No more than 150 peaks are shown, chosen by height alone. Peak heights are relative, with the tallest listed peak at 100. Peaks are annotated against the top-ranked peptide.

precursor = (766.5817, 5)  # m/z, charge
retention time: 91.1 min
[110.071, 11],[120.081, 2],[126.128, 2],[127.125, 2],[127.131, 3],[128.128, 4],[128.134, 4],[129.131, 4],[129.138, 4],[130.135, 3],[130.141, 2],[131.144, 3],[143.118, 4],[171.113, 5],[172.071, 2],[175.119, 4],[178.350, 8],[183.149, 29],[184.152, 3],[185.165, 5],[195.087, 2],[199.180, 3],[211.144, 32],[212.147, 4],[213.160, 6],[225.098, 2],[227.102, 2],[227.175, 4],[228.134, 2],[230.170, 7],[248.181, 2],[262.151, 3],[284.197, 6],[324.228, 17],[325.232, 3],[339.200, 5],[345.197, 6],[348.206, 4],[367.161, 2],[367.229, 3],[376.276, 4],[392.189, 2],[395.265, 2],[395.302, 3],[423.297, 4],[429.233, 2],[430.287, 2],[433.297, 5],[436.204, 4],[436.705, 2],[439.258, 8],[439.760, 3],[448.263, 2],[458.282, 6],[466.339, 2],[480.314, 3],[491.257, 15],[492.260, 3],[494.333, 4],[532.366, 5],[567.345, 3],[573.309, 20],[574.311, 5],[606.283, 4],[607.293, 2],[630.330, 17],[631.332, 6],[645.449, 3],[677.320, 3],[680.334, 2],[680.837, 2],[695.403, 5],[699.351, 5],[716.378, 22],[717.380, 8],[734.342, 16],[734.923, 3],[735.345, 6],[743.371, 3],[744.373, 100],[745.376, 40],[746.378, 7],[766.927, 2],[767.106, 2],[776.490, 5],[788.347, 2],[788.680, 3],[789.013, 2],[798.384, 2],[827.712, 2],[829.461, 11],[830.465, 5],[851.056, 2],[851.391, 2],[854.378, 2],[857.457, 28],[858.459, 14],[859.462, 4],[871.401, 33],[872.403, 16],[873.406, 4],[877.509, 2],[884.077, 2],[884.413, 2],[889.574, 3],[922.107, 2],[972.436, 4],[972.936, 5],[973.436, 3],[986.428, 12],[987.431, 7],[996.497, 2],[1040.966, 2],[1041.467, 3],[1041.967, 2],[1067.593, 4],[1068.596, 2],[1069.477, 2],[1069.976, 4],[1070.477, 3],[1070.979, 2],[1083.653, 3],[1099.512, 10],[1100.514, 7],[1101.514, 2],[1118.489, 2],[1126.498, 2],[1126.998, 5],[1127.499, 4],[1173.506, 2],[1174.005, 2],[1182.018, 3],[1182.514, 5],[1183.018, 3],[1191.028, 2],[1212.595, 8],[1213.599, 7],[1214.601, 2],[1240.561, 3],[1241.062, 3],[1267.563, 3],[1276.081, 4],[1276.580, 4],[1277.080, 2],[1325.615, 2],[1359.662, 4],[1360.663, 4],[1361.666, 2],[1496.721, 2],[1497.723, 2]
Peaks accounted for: none
Best candidate: not identified

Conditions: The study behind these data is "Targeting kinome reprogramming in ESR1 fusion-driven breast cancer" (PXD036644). The study covers Homo sapiens and Mus musculus. Conditions of this sample: material: patient-derived xenograft tumor; clinical group: ER-positive breast cancer; fraction: 05. Digestion was done with trypsin. Run on LTQ Orbitrap, fragmented with HCD.